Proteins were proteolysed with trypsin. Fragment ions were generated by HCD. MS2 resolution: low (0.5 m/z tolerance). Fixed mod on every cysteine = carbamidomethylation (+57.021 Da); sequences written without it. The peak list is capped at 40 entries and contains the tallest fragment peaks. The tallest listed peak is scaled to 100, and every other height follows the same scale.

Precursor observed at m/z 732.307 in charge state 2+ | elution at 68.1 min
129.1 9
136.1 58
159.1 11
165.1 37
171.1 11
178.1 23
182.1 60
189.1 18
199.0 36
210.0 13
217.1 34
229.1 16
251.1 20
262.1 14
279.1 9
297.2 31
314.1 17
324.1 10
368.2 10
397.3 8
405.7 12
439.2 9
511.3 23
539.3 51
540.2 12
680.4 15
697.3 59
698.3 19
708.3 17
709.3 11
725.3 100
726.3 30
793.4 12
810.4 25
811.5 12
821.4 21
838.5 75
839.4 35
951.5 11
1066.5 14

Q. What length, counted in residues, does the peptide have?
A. 12 residues.

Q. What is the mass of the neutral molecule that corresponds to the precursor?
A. It comes to 1462.599 Da, via (m/z − 1.00728) × 2.

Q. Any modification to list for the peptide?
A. No, none.

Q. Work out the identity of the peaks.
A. [(136.1, "imm Y"), (159.1, "imm W"), (182.1, "y1"), (279.1, "y2-H2O"), (297.2, "y2"), (511.3, "a5"), (539.3, "b5"), (540.2, "b5 M+1"), (708.3, "b6-NH3"), (725.3, "b6"), (726.3, "b6 M+1"), (810.4, "a7"), (821.4, "b7-NH3"), (838.5, "b7"), (839.4, "b7 M+1"), (951.5, "b8"), (1066.5, "b9")]

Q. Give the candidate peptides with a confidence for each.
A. GNDDHWIIDTDY
Confidence: high

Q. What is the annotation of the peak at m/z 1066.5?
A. m/z 1066.5 is assigned as b9, that is, the first 9 residues (GNDDHWIID), charge 1+.

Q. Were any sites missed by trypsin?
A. The peptide contains none.

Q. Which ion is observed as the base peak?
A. m/z 725.3, ion b6, the first 6 residues (GNDDHW), charge 1+.

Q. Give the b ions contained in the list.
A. b5, b6, b7, b8 and b9.